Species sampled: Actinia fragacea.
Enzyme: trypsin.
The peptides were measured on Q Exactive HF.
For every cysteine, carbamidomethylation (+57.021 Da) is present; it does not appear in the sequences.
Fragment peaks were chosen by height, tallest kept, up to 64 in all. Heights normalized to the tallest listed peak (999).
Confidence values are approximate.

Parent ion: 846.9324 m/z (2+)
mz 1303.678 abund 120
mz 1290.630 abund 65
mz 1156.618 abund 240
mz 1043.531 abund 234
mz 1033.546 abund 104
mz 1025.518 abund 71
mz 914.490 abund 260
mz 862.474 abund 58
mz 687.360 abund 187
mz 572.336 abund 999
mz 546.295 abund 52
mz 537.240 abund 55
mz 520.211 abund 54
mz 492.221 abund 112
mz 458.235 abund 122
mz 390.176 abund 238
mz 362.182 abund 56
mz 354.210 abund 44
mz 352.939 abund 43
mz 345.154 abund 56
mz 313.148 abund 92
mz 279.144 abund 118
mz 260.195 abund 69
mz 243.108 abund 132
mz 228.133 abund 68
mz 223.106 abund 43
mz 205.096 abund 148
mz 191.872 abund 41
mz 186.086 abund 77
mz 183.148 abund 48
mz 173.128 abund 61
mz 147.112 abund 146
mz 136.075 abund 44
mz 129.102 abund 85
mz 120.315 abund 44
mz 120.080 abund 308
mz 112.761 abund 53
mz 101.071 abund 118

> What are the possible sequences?
FGGQFLENLDPSQLK, 99%

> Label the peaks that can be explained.
101.071 imm. Q, 120.080 imm. F, 129.102 y1-H2O, 147.112 y1, 186.086 int(GQ), 205.096 b2, 228.133 int(NL), 243.108 int(GGQ), 260.195 y2, 313.148 int(PSQ), 362.182 a4, 390.176 b4, 520.211 b5-NH3, 537.240 b5, 572.336 y5, 687.360 y6, 914.490 y8, 1025.518 y9-H2O, 1043.531 y9, 1156.618 y10, 1303.678 y11

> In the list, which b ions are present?
b2, b4 and b5.

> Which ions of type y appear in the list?
y1, y2, y5, y6, y8, y9, y10 and y11.